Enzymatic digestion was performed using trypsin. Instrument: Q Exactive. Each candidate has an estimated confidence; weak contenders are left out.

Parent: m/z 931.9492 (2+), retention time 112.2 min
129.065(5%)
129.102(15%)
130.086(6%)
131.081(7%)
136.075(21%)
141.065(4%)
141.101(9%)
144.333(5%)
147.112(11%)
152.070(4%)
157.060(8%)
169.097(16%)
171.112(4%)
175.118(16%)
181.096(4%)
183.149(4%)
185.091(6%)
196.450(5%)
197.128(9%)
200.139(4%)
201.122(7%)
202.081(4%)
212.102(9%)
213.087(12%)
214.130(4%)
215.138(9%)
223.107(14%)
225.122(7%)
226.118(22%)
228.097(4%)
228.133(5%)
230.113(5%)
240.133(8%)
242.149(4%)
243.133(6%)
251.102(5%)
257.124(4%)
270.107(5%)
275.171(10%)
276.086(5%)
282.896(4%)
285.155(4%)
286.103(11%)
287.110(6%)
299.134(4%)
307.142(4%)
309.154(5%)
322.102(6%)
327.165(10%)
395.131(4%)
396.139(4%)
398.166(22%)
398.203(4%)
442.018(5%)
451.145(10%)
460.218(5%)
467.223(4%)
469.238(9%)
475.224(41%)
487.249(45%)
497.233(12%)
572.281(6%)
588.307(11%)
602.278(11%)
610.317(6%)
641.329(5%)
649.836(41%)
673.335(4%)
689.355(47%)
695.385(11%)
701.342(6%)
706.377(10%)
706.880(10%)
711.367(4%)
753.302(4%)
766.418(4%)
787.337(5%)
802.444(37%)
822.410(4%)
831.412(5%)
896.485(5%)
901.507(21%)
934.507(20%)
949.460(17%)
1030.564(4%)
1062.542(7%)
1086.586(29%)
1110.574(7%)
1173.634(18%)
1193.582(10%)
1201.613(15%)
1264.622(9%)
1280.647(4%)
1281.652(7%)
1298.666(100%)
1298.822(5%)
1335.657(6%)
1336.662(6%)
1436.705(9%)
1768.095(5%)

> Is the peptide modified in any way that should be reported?
No, there is none to report.

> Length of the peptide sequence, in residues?
Its length is 18 residues.

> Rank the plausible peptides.
NSPQTAAMLFTVDPDAGK
ID confidence: very high

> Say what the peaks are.
- 147.112: y1
- 275.171: y3
- 487.249: y5
- 602.278: y6
- 701.342: y7
- 949.460: y9
- 1062.542: y10
- 1193.582: y11
- 1264.622: y12
- 1335.657: y13
- 1436.705: y14
- 831.412: y16++
- 202.081: b2
- 299.134: b3
- 129.102: y1-H2O
- 130.086: y1-NH3
- 469.238: y5-H2O
- 822.410: y16-H2O++
- 1336.662: y13 isotope

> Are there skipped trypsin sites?
Zero missed sites.

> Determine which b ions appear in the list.
b2 and b3.